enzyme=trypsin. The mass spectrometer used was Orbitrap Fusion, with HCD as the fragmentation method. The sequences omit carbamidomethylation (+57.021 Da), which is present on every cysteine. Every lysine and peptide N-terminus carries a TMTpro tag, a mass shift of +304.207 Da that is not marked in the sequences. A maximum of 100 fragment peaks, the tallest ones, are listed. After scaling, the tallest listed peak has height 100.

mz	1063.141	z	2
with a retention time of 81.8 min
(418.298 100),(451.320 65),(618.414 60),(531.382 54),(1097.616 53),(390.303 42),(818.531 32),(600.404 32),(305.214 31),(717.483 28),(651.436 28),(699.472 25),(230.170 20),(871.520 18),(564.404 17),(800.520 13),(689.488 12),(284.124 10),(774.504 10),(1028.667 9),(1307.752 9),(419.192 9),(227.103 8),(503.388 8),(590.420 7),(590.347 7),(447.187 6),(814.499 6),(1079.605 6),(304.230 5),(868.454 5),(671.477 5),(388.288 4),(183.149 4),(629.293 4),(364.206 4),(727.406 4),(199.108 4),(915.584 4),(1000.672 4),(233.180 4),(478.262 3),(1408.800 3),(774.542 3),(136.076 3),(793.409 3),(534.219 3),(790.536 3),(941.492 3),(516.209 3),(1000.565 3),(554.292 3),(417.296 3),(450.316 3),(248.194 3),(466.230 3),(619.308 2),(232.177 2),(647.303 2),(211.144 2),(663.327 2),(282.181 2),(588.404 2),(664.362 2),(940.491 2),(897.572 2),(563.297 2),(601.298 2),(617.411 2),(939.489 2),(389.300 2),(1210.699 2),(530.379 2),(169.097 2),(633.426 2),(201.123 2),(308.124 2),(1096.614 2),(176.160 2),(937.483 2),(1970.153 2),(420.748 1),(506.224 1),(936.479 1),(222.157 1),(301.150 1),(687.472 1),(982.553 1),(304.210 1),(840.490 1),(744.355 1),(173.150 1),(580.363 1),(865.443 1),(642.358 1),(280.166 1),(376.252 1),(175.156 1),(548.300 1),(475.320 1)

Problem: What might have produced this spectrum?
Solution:
* LLSVTPIPEGYSIK (confidence 99%)

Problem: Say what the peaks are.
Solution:
451.320 y(1) +K
564.404 y(2) +I
651.436 y(3) +S
814.499 y(4) +Y
871.520 y(5) +G
1000.565 y(6) +E
1097.616 y(7) +P
1210.699 y(8) +I
1307.752 y(9) +P
1408.800 y(10) +T
418.298 b(1) +L
531.382 b(2) +L
618.414 b(3) +S
717.483 b(4) +V
818.531 b(5) +T
915.584 b(6) +P
1028.667 b(7) +I
633.426 y(3)-18
982.553 y(6)-18
1079.605 y(7)-18
600.404 b(3)-18
699.472 b(4)-18
800.520 b(5)-18
897.572 b(6)-18
390.303 a(1)
503.388 a(2)
590.420 a(3)
689.488 a(4)
790.536 a(5)
1000.672 a(7)
183.149 internal PI-28
199.108 internal TP
201.123 internal LS
211.144 internal PI
227.103 internal PE
284.124 internal PEG
308.124 internal GYS
447.187 internal PEGY
534.219 internal PEGYS
647.303 internal PEGYSI
136.076 immonium Y
305.214 tag ion

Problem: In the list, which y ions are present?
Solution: y1, y2, y3, y4, y5, y6, y7, y8, y9 and y10.

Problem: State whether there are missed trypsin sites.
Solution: Missed cleavages: none.

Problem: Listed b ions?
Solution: b1, b2, b3, b4, b5, b6 and b7.